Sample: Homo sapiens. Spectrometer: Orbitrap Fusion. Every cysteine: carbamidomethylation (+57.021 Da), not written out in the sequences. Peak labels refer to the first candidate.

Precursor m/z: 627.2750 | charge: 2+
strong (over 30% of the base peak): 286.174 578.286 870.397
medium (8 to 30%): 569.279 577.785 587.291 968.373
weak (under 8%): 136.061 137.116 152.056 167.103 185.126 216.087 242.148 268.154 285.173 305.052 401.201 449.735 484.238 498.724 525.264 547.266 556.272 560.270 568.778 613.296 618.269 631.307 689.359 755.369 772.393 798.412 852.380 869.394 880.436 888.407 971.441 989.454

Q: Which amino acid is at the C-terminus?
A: Arginine (R).

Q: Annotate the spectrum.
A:
185.13,y1 +R(+10.01)
286.17,y2 +T
401.20,y3 +D
498.72,y7²⁺
525.26,b5
968.37,b8 +FT(+79.97)D
484.24,y4-H3PO4
631.31,y5-H3PO4
449.74,y7-H3PO4²⁺
755.37,b7-H3PO4
870.40,b8-H3PO4
971.44,b9-H3PO4
578.29,parent-H3PO4²⁺
618.27,parent-H2O²⁺

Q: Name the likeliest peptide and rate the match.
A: AGETR(+10.01)FT(+79.97)DTR(+10.01)
Match confidence: high

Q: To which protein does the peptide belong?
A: Elongation factor 2 (EEF2, P13639), residues 51 to 60.

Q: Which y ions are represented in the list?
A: y1, y2, y3 and y7.

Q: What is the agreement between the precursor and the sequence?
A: Theoretical m/z = 627.2749, thus error = +0.2 ppm.